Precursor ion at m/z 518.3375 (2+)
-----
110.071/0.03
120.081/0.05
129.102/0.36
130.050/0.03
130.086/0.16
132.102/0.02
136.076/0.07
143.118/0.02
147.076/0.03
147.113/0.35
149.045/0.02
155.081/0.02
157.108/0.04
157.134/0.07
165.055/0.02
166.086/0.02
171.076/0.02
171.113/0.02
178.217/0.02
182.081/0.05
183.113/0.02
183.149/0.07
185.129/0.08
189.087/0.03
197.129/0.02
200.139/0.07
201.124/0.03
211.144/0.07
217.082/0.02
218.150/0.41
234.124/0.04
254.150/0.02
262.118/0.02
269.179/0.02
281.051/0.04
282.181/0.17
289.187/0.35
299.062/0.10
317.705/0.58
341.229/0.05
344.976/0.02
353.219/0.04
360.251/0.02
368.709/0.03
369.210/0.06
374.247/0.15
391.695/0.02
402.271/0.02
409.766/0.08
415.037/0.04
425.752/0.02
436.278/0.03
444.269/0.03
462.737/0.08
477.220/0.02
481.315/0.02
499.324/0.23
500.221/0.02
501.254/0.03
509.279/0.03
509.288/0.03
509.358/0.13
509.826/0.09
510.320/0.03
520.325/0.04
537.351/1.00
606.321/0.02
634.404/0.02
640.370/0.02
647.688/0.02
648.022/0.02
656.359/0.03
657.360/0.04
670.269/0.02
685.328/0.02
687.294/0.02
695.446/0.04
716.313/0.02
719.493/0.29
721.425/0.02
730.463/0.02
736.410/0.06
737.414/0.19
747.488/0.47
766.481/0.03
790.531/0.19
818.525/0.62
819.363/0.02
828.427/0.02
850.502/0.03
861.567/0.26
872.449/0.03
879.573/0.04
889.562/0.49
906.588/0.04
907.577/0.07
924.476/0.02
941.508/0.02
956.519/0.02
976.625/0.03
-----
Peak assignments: 537.351 [b5] | 818.525 [b8] | 317.705 [b6^2] | 889.562 [b9] | 747.488 [b7] | 218.150 [y2] | 129.102 [y1-H2O] | 289.187 [y3] | 147.113 [y1] | 719.493 [a7] | 861.567 [a9] | 499.324 [y5] | 790.531 [a8] | 282.181 [internal-IAP] | 130.086 [y1-NH3] | 374.247 [b7^2] | 509.358 [a5] | 509.826 [precursor-NH3^2] | 185.129 [internal-IA] | 409.766 [b8^2] | 183.149 [internal-PI-CO] | 200.139 [y2-H2O] | 211.144 [internal-PI] | 157.134 [internal-IA-CO] | 341.229 [b3] | 695.446 [y7] | 879.573 [y9] | 353.219 [internal-PIAA] | 520.325 [b5-NH3] | 201.124 [y2-NH3] | 436.278 [b9-H2O^2] | 766.481 [y8] | 269.179 [b5^2] | 730.463 [b7-NH3] | 634.404 [b6] | 197.129 [internal-PV] | 402.271 [y4]
Match: RIAPVPIAAK (99%)
PTMs: none
Molecular formula: C48H86N14O11
Monoisotopic mass: 1034.6600 Da
Share of listed intensity explained: 78%
Backbone bonds with an ion: 8 of 9
Protein match: Krueppel-like factor 15 (KLF15, Q9UIH9)
Observed mass: 1034.660 Da

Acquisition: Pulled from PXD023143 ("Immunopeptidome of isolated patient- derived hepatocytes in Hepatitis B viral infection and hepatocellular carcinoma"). The sample was prepared from Homo sapiens. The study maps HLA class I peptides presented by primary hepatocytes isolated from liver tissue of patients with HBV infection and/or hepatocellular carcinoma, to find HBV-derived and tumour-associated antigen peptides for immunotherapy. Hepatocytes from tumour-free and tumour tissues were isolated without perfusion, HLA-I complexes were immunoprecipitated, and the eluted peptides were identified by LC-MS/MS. Undigested sample; no protease applied. The peptide ions were fragmented by HCD; the mass spectrometer was Orbitrap Fusion Lumos.